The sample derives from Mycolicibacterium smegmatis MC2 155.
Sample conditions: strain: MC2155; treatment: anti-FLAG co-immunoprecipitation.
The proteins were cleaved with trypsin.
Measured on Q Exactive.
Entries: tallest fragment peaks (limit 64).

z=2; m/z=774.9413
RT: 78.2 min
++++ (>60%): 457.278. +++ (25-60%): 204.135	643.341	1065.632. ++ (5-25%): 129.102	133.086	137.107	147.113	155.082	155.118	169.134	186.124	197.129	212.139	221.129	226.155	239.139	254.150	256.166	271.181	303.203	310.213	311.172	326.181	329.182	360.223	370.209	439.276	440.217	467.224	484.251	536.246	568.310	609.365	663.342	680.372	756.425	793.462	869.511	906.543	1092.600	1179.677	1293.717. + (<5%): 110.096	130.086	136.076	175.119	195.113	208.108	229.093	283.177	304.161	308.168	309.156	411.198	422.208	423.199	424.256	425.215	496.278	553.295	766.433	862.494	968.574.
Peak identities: 147.113 y1, 204.135 y2, 303.203 y3, 360.223 y4, 457.278 y5, 643.341 y7, 756.425 y8, 869.511 y9, 968.574 y10, 1065.632 y11, 1179.677 y12, 1293.717 y13, 256.166 b2, 370.209 b3, 484.251 b4, 680.372 b6, 793.462 b7, 906.543 b8, 1092.600 b10, 129.102 y1-H2O, 130.086 y1-NH3, 186.124 y2-H2O, 568.310 y6-H2O, 239.139 b2-NH3, 467.224 b4-NH3, 663.342 b6-NH3, 766.433 precursor-NH3^2, 155.082 int(PG), 169.134 int(PV-CO), 197.129 int(PV), 229.093 int(NN), 254.150 int(PGV), 310.213 int(PVL), 311.172 int(NPV), 424.256 int(NPVL), 425.215 int(NNPV), 609.365 int(PVLIGE)
Best hit: [+26.0157]-TKNNPVLIGEPGVGK (fairly high)
Monoisotopic mass: 1547.8671 Da
Explained intensity: 73%
Observed mass: 1547.868 Da
Stretches of unproven order: T1-K2, G9-E10